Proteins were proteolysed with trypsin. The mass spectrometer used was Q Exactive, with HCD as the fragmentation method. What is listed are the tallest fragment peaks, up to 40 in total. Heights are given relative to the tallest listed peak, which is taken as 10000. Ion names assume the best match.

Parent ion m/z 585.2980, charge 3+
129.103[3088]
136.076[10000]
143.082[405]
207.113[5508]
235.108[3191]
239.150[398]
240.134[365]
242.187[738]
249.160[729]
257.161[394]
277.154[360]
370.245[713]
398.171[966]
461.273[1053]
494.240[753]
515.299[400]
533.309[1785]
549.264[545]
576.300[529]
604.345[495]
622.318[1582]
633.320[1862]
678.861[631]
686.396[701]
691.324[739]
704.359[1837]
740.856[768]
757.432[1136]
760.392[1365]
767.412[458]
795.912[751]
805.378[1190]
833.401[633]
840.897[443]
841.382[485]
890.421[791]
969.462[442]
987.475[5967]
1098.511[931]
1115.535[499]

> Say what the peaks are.
* 461.273 = y4
* 576.300 = y5
* 633.320 = y6
* 704.359 = y7
* 833.401 = y8
* 890.421 = y9
* 987.475 = y10
* 494.240 = y10++
* 1115.535 = y11
* 622.318 = y12++
* 678.861 = y13++
* 760.392 = y14++
* 795.912 = y15++
* 235.108 = b2
* 398.171 = b3
* 767.412 = b6
* 129.103 = y1-H2O
* 969.462 = y10-H2O
* 1098.511 = y11-NH3
* 549.264 = y11-H2O++
* 207.113 = a2
* 242.187 = int. LK
* 249.160 = int. YL-CO
* 257.161 = int. KQ
* 277.154 = int. YL
* 370.245 = int. LKQ
* 533.309 = int. YLKQ
* 136.076 = Imm-Y

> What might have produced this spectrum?
YAYLKQPGEAGDSQVK [0.99]

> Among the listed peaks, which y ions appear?
y4, y5, y6, y7, y8, y9, y10, y11, y12, y13, y14 and y15.

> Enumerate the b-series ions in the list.
b2, b3 and b6.

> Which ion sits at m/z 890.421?
What appears at m/z 890.421 is y9, namely the last 9 residues (GEAGDSQVK), charge 1+.